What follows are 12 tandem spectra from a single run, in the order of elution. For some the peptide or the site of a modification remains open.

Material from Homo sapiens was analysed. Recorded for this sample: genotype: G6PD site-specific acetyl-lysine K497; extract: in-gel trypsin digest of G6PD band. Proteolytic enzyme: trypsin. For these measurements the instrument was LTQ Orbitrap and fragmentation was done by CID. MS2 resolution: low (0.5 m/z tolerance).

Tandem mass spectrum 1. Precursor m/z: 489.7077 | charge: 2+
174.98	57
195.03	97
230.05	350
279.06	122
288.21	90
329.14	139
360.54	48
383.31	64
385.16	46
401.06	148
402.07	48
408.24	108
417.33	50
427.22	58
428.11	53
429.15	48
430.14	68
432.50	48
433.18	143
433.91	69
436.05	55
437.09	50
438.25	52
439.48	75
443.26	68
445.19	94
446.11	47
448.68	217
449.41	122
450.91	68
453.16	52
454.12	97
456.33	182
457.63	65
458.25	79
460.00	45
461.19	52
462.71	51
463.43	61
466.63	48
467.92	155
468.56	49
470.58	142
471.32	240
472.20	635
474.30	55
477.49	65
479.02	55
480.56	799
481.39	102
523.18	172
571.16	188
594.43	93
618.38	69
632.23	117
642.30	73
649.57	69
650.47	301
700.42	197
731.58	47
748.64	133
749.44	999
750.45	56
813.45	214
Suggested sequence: GPTEADELM(+15.99) (0.99)
Assignments: 279.06 y2 | 408.24 y3 | 523.18 y4 | 594.43 y5 | 385.16 b4 | 456.33 b5 | 571.16 b6 | 700.42 b7 | 813.45 b8 | 438.25 b5-H2O | 480.56 p-H2O++

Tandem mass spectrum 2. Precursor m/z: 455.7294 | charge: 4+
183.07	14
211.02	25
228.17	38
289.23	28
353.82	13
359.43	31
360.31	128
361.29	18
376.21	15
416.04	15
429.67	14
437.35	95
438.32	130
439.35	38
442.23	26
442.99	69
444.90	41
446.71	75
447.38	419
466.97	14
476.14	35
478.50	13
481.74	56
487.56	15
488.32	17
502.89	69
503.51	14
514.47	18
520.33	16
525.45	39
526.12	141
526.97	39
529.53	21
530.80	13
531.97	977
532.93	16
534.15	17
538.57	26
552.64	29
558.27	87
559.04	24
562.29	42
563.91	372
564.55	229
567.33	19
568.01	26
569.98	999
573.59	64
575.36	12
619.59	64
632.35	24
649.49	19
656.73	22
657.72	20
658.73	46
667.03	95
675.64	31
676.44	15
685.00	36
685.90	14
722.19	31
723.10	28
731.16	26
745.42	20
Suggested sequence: LNSHMNALH(+57.02)LGSQANR (0.65); or none of these (0.35)
Assignments: 289.23 y2 | 360.31 y3 | 632.35 y6 | 562.29 y10++ | 685.00 y12++ | 531.97 y14+++ | 569.98 y15+++ | 228.17 b2 | 667.03 b12++ | 558.27 y5-NH3 | 361.29 y3 iso1

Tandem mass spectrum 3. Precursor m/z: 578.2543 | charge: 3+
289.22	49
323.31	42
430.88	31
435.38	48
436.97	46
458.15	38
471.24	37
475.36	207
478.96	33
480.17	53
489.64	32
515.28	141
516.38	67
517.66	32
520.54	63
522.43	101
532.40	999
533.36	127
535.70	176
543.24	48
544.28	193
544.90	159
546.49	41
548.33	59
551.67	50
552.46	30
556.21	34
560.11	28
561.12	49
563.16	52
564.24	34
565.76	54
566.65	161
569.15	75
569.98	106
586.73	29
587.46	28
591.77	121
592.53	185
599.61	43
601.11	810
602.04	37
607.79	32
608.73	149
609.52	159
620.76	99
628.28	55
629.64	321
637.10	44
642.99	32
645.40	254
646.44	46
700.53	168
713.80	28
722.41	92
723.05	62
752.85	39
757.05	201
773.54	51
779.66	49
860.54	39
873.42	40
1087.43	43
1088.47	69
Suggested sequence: N(+0.98)IHESC(+57.02)MSQIGWNR (0.90)
Assignments: 289.22 y2 | 475.36 y3 | 532.40 y4 | 645.40 y5 | 773.54 y6 | 860.54 y7 | 430.88 y7++ | 752.85 y12++ | 873.42 b7 | 1088.47 b9 | 544.90 b9++ | 601.11 b10++ | 629.64 b11++ | 723.05 b12++ | 515.28 y4-NH3 | 535.70 b9-H2O++ | 592.53 b10-H2O++ | 620.76 b11-H2O++ | 533.36 y4 iso1 | 646.44 y5 iso1

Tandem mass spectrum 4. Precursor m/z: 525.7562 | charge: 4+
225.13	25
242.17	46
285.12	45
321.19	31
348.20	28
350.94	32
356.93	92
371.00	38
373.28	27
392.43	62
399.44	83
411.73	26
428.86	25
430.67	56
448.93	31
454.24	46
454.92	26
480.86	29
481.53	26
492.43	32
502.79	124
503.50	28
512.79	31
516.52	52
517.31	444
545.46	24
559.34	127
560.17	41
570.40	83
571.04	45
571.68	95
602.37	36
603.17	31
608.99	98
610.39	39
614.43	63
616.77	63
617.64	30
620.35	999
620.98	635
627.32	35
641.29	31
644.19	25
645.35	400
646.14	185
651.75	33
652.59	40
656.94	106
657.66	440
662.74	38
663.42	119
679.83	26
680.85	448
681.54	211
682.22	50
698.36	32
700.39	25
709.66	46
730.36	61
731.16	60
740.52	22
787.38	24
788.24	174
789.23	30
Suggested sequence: LQFHDVAGDIFHQ(+0.98)QC(+57.02)KR (0.50); or LQFHDVAGDIFHQQ(+0.98)C(+57.02)KR (0.45)
The fragments leave the site open.
Assignments (best match): 502.79 y7++ | 559.34 y8++ | 645.35 y10++ | 680.85 y11++ | 788.24 y13++ | 571.68 y14+++ | 620.35 y15+++ | 663.42 y16+++ | 242.17 b2 | 641.29 b5 | 740.52 b6

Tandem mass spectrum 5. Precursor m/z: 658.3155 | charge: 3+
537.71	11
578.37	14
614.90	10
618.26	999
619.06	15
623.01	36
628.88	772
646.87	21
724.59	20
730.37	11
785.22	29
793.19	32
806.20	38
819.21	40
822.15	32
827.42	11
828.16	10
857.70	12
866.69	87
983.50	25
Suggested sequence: QQLRDAEE(+14.02)QMHGM(+15.99)KNK (0.15); or QQLRDAE(+14.02)EQMHGM(+15.99)KNK (0.15); or none of these (0.70)
The fragments leave the site open.
Assignments (best match): no assignments

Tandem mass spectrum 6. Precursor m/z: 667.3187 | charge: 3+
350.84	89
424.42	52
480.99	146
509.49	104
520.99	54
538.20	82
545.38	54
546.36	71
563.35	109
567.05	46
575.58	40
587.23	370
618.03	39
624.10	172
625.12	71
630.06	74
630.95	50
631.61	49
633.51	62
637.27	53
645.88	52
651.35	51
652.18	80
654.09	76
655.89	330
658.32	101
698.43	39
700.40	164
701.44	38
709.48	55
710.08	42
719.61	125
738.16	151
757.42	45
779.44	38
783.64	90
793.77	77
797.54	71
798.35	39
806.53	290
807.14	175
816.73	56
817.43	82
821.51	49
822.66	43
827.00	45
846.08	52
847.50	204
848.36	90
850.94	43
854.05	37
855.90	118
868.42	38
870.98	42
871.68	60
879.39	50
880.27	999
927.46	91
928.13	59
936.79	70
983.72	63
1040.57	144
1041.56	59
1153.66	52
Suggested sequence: LQFH(+57.02)DVAGDIFHQQC(+57.02)K (0.50); or LQFHD(+57.02)VAGDIFHQQC(+57.02)K (0.20); or none of these (0.30)
The fragments leave the site open.
Assignments (best match): 563.35 y4 | 700.40 y5 | 350.84 y5++ | 847.50 y6 | 480.99 y7++ | 567.05 y9++ | 652.18 y11++ | 709.48 y12++ | 806.53 y13++ | 880.27 y14++ | 587.23 y14+++ | 698.43 b5 | 868.42 b7 | 1040.57 b9 | 520.99 b9++ | 1153.66 b10 | 719.61 b12++ | 783.64 b13++ | 927.46 b15++ | 779.44 b6-H2O | 538.20 y8++ or y13+++ | 701.44 y5 iso1 | 848.36 y6 iso1 | 1041.56 b9 iso1

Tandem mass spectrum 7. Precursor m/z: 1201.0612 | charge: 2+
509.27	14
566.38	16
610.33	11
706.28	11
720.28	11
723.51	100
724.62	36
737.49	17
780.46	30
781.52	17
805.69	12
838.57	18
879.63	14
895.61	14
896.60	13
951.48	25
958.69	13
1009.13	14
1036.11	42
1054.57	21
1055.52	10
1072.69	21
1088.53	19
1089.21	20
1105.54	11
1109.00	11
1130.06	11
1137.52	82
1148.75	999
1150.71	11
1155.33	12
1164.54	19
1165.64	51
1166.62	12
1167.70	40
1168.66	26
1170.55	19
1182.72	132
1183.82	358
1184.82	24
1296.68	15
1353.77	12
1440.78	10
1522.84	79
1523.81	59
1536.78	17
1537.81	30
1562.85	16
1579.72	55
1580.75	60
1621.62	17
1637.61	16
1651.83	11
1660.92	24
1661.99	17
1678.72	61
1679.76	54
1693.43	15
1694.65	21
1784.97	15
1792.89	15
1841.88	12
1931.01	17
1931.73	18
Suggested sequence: KPGM(+57.02)FFNPEESELDLTYGNR (0.15); or KPGMFFNPE(+57.02)ESELDLTYGNR (0.10); or K(+57.02)PGMFFNPEESELDLTYGNR (0.05); or (+57.02)-KPGMFFNPEESELDLTYGNR (0.05); or none of these (0.65)
The fragments leave the site open.
Assignments (best match): 723.51 y6 | 951.48 y8 | 1167.70 y10 | 1522.84 y13 | 1678.72 b14 | 1660.92 b14-H2O | 724.62 y6 iso1 | 1168.66 y10 iso1 | 1523.81 y13 iso1 | 1661.99 b14-H2O iso1 | 1679.76 b14 iso1

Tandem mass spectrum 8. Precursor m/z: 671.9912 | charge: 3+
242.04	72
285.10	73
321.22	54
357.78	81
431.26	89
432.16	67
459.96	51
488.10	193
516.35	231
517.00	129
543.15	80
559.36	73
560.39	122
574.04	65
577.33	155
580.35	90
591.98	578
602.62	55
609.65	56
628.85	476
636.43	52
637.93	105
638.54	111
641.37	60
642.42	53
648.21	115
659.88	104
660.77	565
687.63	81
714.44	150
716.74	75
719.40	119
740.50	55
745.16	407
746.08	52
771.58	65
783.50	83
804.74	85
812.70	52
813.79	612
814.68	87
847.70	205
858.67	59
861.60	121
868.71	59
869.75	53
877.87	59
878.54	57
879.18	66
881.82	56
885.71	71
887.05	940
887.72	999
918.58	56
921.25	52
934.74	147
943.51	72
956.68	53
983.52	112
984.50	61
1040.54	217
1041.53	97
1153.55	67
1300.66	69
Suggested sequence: EAGGGGVGGPGAKSAAQAAAQTNS (0.35); or EASVESEQITANLEEAHR isolated at M+1 (0.20); or none of these (0.45)
The fragments do not clearly separate these candidates.
Assignments (best match): 321.22 y3 | 861.60 y9 | 638.54 y14++ | 879.18 y21++ | 1153.55 b15 | 577.33 b15++ | 783.50 b20++ | 847.70 b21++ | 431.26 y4-H2O

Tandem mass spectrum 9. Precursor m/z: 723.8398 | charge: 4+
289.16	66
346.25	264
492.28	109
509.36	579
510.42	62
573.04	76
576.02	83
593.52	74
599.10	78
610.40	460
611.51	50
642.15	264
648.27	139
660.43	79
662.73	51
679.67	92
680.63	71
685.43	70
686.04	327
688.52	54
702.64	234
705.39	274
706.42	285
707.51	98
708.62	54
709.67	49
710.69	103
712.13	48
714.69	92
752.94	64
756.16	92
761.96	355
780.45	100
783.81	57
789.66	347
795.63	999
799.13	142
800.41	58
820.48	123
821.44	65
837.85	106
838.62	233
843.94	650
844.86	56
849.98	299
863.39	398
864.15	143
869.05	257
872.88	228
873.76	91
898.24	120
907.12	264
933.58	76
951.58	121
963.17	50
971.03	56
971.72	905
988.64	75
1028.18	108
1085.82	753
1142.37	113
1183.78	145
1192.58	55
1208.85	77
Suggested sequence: MMTKK(+57.02)PGMFFNPEESELDLTYGNR (0.15); or (+57.02)-MMTKKPGMFFNPEESELDLTYGNR (0.15); or MMTKKPGM(+57.02)FFNPEESELDLTYGNR (0.15); or MMTK(+57.02)KPGMFFNPEESELDLTYGNR (0.10); or none of these (0.45)
The fragments leave the site open.
Assignments (best match): 289.16 y2 | 346.25 y3 | 509.36 y4 | 610.40 y5 | 838.62 y7 | 951.58 y8 | 761.96 y13++ | 843.94 y21+++ | 492.28 b4 | 799.13 b13++ | 863.39 b14++ | 971.72 b16++ | 648.27 b16+++ | 1028.18 b17++ | 1085.82 b18++ | 1142.37 b19++ | 795.63 b20+++ | 849.98 b21+++ | 869.05 b22+++ | 706.42 y6-NH3 | 820.48 y7-H2O | 933.58 y8-H2O | 752.94 y13-H2O++ | 660.43 b5-NH3 | 898.24 b15-H2O++ | 1183.78 b20-H2O++ | 686.04 b11++ or b17+++ | 907.12 b15++ or b23+++ | 510.42 y4 iso1 | 611.51 y5 iso1 | 707.51 y6-NH3 iso1

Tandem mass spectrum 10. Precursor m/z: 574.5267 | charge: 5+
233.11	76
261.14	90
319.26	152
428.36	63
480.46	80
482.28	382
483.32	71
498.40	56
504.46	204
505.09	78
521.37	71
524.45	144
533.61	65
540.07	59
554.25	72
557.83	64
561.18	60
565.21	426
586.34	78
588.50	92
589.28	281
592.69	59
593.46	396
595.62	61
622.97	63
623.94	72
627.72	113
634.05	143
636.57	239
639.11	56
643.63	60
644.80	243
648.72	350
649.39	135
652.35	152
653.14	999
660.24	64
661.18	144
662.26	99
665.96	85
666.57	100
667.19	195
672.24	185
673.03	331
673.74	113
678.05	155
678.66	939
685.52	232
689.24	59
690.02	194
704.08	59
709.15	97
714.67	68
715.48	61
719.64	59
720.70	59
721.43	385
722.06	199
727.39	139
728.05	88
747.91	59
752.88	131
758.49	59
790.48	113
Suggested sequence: none found

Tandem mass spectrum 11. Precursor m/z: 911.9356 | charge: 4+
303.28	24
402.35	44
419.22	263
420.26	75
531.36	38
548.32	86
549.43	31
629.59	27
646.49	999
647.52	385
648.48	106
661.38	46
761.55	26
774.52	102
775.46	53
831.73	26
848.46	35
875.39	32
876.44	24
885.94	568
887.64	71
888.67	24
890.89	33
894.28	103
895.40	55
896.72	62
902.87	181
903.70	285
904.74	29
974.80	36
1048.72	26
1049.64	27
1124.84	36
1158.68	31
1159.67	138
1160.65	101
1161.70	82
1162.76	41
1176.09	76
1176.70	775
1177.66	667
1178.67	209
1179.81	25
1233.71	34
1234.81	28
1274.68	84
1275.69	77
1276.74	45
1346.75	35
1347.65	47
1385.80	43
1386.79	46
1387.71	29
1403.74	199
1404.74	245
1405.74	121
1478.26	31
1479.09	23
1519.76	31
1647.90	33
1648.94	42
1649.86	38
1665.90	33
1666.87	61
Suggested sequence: unidentified

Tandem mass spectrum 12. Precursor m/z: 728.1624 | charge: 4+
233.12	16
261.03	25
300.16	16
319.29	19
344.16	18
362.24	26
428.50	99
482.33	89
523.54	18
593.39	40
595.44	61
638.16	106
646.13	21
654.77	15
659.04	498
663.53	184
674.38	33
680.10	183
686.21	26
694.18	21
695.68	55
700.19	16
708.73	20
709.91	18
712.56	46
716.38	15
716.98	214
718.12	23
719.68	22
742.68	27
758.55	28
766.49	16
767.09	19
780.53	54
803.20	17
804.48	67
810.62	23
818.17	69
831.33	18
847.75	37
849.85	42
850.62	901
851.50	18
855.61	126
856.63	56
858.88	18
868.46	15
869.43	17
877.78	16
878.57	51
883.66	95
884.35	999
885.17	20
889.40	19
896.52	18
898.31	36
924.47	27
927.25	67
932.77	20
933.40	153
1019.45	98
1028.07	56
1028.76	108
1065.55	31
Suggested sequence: not identified